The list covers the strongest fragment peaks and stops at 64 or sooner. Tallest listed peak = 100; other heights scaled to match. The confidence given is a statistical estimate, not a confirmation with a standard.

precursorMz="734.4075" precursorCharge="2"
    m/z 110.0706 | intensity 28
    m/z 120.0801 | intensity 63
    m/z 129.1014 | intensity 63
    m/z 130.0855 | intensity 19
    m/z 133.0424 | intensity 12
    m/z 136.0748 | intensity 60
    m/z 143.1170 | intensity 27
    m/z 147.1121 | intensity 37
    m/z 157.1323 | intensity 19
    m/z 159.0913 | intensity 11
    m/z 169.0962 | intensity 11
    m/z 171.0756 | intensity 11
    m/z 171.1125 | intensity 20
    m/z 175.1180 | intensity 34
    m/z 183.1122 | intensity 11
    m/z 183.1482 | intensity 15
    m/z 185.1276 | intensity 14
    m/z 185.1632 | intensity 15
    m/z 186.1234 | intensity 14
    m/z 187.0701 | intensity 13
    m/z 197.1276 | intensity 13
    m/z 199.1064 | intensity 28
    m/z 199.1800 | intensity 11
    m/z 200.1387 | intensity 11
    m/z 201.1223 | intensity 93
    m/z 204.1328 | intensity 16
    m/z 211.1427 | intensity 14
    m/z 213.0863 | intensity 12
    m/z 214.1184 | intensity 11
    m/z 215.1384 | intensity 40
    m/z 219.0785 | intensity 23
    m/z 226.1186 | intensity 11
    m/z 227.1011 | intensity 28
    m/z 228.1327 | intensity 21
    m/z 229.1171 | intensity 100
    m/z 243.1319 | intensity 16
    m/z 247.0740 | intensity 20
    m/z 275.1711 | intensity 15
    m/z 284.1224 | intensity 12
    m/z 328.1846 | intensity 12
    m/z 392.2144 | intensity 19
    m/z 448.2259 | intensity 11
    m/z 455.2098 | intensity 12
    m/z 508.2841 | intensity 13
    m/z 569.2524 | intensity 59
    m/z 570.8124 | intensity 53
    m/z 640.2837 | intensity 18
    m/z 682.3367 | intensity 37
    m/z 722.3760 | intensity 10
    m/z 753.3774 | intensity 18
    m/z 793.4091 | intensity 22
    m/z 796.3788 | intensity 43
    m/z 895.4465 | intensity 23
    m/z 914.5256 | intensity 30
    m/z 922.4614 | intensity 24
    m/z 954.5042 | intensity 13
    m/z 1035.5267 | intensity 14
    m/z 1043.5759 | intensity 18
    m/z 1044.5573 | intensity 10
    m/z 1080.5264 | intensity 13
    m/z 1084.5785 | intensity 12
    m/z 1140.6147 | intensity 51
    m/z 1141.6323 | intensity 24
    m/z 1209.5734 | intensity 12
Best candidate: DIVPEGADAVILAGK - almost certain, 99%
PTMs: none; Formula: C65H110N16O22; Theoretical neutral mass: 1466.7981 Da; Precursor mass error: +1.6 ppm; Explained intensity: 36%; Bonds covered: 8 of 14; Precursor neutral mass: 1466.800 Da; Residues the ladder does not order: D1-I2, G6-A7, D8-L12
Fragment matches: {"147.1121": "y1 +K", "204.1328": "y2 +G", "275.1711": "y3 +A", "914.5256": "y10", "1043.5759": "y11 +E", "1140.6147": "y12 +P", "570.8124": "y12++", "229.1171": "b2 +DI", "328.1846": "b3 +V", "682.3367": "b7", "129.1014": "y1-H2O", "130.0855": "y1-NH3", "186.1234": "y2-H2O", "201.1223": "a2", "284.1224": "internal-PEG"}

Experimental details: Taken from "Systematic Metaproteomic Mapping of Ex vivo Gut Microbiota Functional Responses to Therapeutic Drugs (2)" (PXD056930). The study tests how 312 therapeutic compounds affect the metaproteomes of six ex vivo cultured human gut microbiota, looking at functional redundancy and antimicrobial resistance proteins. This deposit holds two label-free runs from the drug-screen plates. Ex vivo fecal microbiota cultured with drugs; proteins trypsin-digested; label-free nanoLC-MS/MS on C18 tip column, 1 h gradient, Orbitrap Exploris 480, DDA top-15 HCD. Experimental condition: organism: human gut metagenome; material: feces (ex vivo cultured gut microbiota). Digestion enzyme: trypsin. Acquisition: HCD on Orbitrap Exploris 480.